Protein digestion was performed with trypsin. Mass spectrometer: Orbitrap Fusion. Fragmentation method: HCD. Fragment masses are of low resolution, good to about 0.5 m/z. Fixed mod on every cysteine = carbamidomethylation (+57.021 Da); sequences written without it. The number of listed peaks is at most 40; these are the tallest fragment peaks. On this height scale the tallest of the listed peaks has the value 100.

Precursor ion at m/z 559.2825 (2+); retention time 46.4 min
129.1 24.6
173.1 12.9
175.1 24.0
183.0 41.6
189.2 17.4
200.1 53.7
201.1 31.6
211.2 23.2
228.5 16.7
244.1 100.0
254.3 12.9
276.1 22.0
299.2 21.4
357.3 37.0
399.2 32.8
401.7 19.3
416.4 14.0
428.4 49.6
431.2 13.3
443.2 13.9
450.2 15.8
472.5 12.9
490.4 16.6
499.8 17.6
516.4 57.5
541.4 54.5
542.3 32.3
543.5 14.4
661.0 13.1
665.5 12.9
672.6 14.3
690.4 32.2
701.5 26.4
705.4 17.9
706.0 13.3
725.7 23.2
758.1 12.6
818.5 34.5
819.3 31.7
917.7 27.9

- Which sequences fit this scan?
  1. EADTCLALPK (prob. 99%)

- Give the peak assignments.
    129.1 y1-H2O
  173.1 a2
  183.0 b2-H2O
  244.1 y2
  357.3 y3
  399.2 b4-H2O
  428.4 y4
  541.4 y5
  690.4 b6
  701.5 y6
  917.7 y8